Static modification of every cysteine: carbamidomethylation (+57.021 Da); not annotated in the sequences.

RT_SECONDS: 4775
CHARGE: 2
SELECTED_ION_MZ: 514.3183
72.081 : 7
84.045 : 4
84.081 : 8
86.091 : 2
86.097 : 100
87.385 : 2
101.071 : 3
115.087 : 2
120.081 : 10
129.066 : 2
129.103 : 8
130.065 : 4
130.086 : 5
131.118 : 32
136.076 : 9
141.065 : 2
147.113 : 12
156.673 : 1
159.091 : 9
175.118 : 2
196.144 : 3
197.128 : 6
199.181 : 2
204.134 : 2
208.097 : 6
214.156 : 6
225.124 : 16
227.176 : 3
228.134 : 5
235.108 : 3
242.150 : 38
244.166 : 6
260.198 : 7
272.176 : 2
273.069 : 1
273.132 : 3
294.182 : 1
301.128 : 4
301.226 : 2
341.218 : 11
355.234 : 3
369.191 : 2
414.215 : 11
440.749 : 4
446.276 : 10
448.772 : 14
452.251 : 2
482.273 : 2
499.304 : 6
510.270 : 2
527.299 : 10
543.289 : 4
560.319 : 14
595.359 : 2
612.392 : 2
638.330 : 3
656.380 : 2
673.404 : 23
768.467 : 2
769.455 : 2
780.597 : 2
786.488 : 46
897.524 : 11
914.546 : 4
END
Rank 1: LQILNWLK
Reliability: 0.99
Modifications: none | Theoretical neutral mass: 1026.6226 Da | Backbone bonds with an ion: 7 of 7 | Source protein: Uncharacterized protein (PBR_1729, D8DW08) | Neutral mass: 1026.622 Da
Fragment matches: 86.097 = Imm-L/I; 786.488 = y6; 242.150 = b2; 673.404 = y5; 225.124 = b2-NH3; 560.319 = y4; 147.113 = y1; 341.218 = int(ILN); 414.215 = int(LNW); 897.524 = y7-NH3; 527.299 = int(ILNW); 446.276 = y3; 159.091 = Imm-W; 129.103 = y1-H2O; 84.081 = Imm-K-NH3; 260.198 = y2; 214.156 = a2; 130.086 = y1-NH3; 228.134 = int(LN); 914.546 = y7; 543.289 = y4-NH3; 301.128 = int(NW); 84.045 = Imm-Q-NH3; 273.132 = int(NW-CO); 355.234 = b3; 227.176 = int(IL); 101.071 = Imm-Q; 769.455 = y6-NH3; 199.181 = int(IL-CO); 656.380 = y5-NH3

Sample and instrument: The biological source of the sample is Segatella baroniae B14. Recorded for this sample: strain: B14; material: cells; medium: M2-B. Proteolytic enzyme: trypsin. Acquisition: HCD on Q Exactive HF.